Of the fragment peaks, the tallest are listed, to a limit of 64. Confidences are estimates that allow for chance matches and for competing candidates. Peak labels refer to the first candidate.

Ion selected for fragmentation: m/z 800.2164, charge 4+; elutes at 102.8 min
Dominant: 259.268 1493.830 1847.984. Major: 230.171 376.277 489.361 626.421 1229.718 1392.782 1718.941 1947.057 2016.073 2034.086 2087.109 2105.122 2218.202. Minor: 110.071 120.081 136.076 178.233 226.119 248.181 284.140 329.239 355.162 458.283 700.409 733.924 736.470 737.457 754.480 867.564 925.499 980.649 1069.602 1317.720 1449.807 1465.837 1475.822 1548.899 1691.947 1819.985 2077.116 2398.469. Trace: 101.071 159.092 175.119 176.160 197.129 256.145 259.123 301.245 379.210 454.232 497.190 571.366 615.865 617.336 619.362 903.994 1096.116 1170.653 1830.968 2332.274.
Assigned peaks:
- y1, 376.277
- y2, 489.361
- y3, 626.421
- y4, 754.480
- y5, 867.564
- y6, 980.649
- b1, 329.239
- b2, 458.283
- b3, 571.366
- b4, 700.409
- b7, 1229.718
- b8, 1392.782
- b9, 1493.830
- b11, 1718.941
- b12, 1847.984
- b13, 1947.057
- b14, 2034.086
- b15, 2105.122
- b16, 2218.202
- y4-H2O, 736.470
- y4-NH3, 737.457
- b9-H2O, 1475.822
- b12-NH3, 1830.968
- b14-H2O, 2016.073
- b15-H2O, 2087.109
- a1, 301.245
- a9, 1465.837
- a12, 1819.985
- a15, 2077.116
- internal PQ, 226.119
- internal PQE, 355.162
- internal LQH, 379.210
- internal PQEV, 454.232
- Q immonium, 101.071
- H immonium, 110.071
- Y immonium, 136.076
- intact tag, 230.171
Likeliest peptide: (tmt)-VEIEGK(tmt)DYTPQEVSAIILQHLK(tmt)
Probability correct: 0.99
Not ruled out: none
PTMs: a TMT 6/10/11-plex tag on the N-terminus, a TMT 6/10/11-plex tag on K6 and a TMT 6/10/11-plex tag on K22
Theoretical neutral mass: 3196.8316 Da
Mass error: +1.5 ppm
Intensity explained: 78%
Bond coverage: 18 of 21
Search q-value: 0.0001
Protein: Chaperone protein DnaK (dnaK, P17820)
Position in protein: 77-98
Organism: Bacillus subtilis
Order not fixed by the main ion series: G5-D7, P10-Q11

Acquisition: The biological source of the sample is Bacillus subtilis PY79. Experimental condition: strain: PY79; material: mature spores; extract: high pH reversed-phase peptide fraction; fraction: 6. Proteolytic enzyme: trypsin. The mass spectrometer used for acquisition was Orbitrap Fusion.